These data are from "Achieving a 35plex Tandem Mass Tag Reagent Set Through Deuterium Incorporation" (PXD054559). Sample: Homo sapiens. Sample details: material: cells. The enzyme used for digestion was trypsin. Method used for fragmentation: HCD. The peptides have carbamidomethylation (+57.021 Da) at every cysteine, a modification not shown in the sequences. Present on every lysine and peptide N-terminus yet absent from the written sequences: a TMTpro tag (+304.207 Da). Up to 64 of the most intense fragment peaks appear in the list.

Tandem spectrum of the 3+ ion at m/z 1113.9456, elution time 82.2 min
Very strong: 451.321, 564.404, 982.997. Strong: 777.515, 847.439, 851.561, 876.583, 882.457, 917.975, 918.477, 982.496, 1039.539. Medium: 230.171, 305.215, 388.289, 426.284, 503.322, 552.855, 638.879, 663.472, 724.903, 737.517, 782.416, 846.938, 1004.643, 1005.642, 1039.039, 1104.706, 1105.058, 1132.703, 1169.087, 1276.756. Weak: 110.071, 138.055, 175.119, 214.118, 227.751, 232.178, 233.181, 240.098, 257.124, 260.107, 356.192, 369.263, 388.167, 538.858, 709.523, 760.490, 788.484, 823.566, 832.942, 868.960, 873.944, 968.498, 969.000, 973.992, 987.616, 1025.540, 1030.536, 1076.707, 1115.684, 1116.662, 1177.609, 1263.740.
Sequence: KNPGVGN(deam)GDDEAAELMQQVNVLK - 98%
Mods: deamidation on N7
Precursor error: +5.6 ppm
Explained intensity: 88%
Organism: Homo sapiens
Ions assigned: b14 2+ 13C 982.997; y1 451.321; y2 564.404; y4 777.515; b14 2+ 982.496; b2 851.561; b13 2+ 13C 918.477; b15 2+ 13C 1039.539; y5 876.583; b12 2+ 882.457; b13 2+ 917.975; b11 2+ 13C 847.439; b7 2+ 638.879; y3 663.472; b1 737.517; b11 2+ 846.938; b10 2+ 782.416; b15 2+ 1039.039; b4 1005.642; y6 1004.643; cleaved tag 305.215; b5 2+ 552.855; b5 1104.706; b2 2+ 426.284; b9 2+ 724.903; y7 1132.703; b4 2+ 503.322; b7 1276.756; y8 1263.740; b4-H2O 987.616; y7-NH3 1115.684; int QQ 257.124; b14-NH3 2+ 973.992; int MQ 260.107; int MQQ 388.167; y4-NH3 760.490; int VN 214.118; a5 1076.707; b12-NH3 2+ 873.944; a2 823.566; a1 709.523; b1 2+ 369.263; int QQV 356.192